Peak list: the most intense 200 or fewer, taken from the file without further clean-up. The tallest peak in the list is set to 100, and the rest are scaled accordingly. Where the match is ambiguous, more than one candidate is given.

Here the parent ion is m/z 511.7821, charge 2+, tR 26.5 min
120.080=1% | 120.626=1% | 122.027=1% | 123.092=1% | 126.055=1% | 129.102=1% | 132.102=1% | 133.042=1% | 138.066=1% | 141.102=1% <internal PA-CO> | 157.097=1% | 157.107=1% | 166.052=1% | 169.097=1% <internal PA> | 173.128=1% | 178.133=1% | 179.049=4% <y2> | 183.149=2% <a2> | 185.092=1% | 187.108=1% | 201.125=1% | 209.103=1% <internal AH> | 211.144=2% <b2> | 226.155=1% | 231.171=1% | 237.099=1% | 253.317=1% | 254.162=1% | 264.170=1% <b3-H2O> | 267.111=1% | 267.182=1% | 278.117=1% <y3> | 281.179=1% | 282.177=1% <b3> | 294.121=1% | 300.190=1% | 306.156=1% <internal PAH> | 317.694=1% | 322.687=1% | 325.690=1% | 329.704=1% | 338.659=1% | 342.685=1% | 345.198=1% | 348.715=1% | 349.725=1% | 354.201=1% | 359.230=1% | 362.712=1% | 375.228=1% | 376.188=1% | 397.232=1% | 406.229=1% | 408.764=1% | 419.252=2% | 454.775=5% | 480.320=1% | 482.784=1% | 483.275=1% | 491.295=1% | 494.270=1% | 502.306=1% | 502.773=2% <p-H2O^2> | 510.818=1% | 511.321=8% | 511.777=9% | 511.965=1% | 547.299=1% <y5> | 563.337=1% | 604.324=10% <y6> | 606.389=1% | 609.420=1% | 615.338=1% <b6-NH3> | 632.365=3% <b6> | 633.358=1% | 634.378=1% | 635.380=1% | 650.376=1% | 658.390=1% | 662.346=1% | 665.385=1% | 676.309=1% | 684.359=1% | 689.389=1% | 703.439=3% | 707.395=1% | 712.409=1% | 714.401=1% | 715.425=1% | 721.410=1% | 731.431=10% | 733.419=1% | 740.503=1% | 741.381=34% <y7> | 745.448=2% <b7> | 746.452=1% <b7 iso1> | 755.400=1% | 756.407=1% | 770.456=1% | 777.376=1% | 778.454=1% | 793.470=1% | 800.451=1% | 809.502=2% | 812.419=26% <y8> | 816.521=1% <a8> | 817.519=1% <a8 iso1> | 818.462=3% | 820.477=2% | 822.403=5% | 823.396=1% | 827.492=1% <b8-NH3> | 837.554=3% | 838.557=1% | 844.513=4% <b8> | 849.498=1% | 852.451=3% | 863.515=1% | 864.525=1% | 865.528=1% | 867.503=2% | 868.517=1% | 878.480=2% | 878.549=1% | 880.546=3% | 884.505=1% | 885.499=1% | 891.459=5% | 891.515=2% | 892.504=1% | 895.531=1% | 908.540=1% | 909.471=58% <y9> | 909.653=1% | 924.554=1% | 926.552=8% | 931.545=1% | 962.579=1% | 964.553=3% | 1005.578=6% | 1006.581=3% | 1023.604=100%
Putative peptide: IPAHGRLVCG
Certainty: 0.99
Also possible: -
Mods: none | Share of listed intensity explained: 40% | Stretches of unproven order: C9-G10

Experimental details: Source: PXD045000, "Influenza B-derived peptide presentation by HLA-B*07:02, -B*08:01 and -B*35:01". Sample origin: Homo sapiens. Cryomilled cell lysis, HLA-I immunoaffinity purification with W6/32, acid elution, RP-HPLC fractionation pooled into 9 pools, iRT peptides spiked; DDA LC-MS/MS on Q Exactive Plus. Sample conditions: strain: C1R.B*07:02; material: B-lymphoblastoid cells; genotype: transfected with HLA-B*07:02; treatment: uninfected; extract: HLA class I peptides immunopurified with W6/32 antibody; fraction: pool 3. Sample preparation did not include digestion with a protease.